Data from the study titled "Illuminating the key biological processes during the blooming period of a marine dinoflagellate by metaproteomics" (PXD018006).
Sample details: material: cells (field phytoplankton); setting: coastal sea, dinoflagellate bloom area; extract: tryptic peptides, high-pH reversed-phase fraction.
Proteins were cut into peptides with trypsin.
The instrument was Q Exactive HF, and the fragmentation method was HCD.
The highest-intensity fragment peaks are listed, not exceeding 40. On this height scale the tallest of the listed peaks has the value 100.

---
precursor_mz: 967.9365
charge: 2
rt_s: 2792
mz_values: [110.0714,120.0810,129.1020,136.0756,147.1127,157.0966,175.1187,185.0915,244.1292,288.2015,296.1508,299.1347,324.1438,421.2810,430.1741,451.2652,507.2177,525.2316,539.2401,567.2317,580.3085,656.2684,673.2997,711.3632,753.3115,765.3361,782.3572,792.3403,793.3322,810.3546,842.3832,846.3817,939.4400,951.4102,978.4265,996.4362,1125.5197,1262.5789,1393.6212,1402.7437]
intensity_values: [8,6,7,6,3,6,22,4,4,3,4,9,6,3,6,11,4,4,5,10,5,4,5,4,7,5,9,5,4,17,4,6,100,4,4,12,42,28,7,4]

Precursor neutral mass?
Neutral mass = 2 × (m/z − 1.00728) = 1933.858 Da.

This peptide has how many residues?
It has 16 residues.

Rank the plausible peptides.
VGSPSNMHWPMMEYLR (very high, 99%)

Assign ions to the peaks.
110.0714 Imm-H | 129.1020 a2 | 136.0756 Imm-Y | 157.0966 b2 | 175.1187 y1 | 185.0915 internal-SP | 244.1292 b3 | 288.2015 y2 | 296.1508 internal-HW-CO | 299.1347 internal-PSN | 324.1438 internal-HW | 430.1741 internal-PSNM | 451.2652 y3 | 525.2316 b6-NH3 | 567.2317 internal-PSNMH | 580.3085 y4 | 656.2684 b7-NH3 | 673.2997 b7 | 753.3115 internal-PSNMHW | 782.3572 a8 | 792.3403 b8-H2O | 793.3322 b8-NH3 | 810.3546 b8 | 842.3832 y6 | 846.3817 y13^2 | 939.4400 y7 | 978.4265 b9-H2O | 996.4362 b9 | 1125.5197 y8 | 1262.5789 y9 | 1393.6212 y10

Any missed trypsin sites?
No.